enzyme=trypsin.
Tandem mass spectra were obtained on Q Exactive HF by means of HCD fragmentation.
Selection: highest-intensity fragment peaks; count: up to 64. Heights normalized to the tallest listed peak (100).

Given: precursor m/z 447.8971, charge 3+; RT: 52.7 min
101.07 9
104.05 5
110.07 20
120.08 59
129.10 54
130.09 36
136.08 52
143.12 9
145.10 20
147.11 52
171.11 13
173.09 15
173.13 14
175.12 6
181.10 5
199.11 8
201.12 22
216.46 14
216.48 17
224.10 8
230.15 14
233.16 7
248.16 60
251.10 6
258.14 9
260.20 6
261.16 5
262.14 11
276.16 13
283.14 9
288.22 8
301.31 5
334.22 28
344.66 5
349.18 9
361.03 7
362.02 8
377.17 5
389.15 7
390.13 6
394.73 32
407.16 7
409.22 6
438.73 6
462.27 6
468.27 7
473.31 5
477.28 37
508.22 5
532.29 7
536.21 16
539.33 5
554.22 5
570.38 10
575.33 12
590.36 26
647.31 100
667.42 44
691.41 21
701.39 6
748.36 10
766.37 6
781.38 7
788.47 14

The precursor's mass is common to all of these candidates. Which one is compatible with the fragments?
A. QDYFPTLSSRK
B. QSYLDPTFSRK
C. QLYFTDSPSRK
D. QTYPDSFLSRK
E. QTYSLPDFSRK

Option A.

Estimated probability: 0.99
Fragment matches: [(147.11, "y1"), (477.28, "y4"), (590.36, "y5"), (691.41, "y6"), (788.47, "y7"), (394.73, "y7^2+"), (468.27, "y8^2+"), (407.16, "b3"), (554.22, "b4"), (129.10, "y1-18"), (130.09, "y1-17"), (389.15, "b3-18"), (390.13, "b3-17"), (536.21, "b4-18"), (101.07, "a1"), (120.08, "F immonium"), (136.08, "Y immonium")]